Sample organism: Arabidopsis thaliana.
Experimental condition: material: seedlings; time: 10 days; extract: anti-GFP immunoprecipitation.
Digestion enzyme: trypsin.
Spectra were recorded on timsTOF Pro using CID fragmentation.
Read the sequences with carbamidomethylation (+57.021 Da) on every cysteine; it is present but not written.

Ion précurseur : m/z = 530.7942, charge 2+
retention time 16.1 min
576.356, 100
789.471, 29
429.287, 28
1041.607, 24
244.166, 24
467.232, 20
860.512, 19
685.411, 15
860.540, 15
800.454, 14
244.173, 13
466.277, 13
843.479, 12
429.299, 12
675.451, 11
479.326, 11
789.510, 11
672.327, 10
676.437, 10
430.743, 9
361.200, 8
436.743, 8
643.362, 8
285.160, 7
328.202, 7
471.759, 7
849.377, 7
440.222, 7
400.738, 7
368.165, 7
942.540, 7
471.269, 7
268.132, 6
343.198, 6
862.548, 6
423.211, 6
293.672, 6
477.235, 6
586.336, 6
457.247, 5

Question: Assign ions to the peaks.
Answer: 244.166 (y2), 429.287 (y4), 576.356 (y5), 789.471 (y7), 860.512 (y8), 466.277 (y9²⁺), 843.479 (y8-NH3), 368.165 (b4-H2O), 467.232 (b5-H2O), 285.160 (ANV internal)

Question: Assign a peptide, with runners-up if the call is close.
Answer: EAANVFGKPK - firm